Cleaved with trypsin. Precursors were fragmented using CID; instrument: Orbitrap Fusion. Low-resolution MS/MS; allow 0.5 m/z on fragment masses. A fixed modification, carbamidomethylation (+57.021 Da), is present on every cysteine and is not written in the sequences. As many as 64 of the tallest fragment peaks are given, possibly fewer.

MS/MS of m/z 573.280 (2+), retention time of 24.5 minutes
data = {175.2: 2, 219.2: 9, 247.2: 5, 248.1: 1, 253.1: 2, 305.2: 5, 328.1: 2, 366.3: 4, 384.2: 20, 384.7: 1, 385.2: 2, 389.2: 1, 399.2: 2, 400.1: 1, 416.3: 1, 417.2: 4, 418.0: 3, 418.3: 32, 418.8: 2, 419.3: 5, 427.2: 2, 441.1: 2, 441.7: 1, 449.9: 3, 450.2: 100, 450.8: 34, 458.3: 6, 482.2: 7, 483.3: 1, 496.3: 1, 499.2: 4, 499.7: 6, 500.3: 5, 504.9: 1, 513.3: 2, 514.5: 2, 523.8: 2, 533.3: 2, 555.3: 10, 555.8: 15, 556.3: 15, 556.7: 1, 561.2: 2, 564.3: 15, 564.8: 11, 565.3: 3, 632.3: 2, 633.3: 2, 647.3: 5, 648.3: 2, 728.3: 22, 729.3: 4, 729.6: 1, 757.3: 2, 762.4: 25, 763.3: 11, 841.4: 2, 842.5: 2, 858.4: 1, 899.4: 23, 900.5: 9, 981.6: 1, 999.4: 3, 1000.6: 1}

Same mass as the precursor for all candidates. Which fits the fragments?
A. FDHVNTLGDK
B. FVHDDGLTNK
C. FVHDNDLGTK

C, that is, FVHDNDLGTK.

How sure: almost certain
Fragment annotation: 305.2 -> y3, 418.3 -> y4, 647.3 -> y6, 762.4 -> y7, 899.4 -> y8, 450.2 -> y8++, 247.2 -> b2, 384.2 -> b3, 499.2 -> b4, 728.3 -> b6, 841.4 -> b7, 999.4 -> b9, 366.3 -> b3-H2O, 482.2 -> b4-NH3, 219.2 -> a2, 564.3 -> precursor-H2O++, 483.3 -> b4-NH3 M+1, 648.3 -> y6 M+1, 729.3 -> b6 M+1, 763.3 -> y7 M+1, 842.5 -> b7 M+1, 900.5 -> y8 M+1